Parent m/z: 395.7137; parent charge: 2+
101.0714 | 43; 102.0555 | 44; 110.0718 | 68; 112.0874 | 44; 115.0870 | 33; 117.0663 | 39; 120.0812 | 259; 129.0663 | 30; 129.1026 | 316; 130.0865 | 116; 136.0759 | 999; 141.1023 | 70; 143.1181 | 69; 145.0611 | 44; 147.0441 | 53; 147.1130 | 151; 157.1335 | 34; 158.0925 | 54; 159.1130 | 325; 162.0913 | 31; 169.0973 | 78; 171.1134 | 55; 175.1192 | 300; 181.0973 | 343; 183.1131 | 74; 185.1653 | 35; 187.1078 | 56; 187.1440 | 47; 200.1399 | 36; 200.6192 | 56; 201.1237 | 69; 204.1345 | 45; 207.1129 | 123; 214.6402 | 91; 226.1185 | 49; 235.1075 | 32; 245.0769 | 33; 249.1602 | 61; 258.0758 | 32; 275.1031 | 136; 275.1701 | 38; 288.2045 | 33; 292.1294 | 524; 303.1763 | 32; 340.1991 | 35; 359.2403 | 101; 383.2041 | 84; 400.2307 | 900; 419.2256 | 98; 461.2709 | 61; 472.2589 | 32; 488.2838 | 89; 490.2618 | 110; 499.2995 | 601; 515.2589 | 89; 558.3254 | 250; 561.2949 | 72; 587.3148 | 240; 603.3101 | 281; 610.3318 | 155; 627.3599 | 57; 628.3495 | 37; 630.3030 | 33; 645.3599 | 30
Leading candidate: YQVPAGR (0.99)
Modified residues: none
Elemental formula: C35H55N11O10
Theoretical neutral mass: 789.4133 Da
Intensity explained: 49%
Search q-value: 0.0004
Protein: Lysophospholipase, putative (Tb08.11J15.160, D6XM23)
Residues: 158-164
Order not fixed by the main ion series: A5-G6
Annotated peaks:
mz,ion
101.0714,imm. Q
112.0874,imm. R-NH3
129.0663,internal AG
136.0759,imm. Y
141.1023,internal PA-CO
158.0925,y1-NH3
169.0973,internal PA
175.1192,y1
200.6192,y4++
226.1185,internal PAG
275.1031,b2-NH3
292.1294,b2
303.1763,y3
383.2041,y4-NH3
400.2307,y4
499.2995,y5
610.3318,y6-NH3
627.3599,y6

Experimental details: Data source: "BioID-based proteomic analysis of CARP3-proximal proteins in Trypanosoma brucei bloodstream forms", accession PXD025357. The sample comes from Trypanosoma brucei. The sample: material: cells; time: bloodstream form. Protease used: trypsin. Spectrometer: Q Exactive. The peak lists were processed by MaxQuant, which moves fragments of known charge to their 1+ m/z.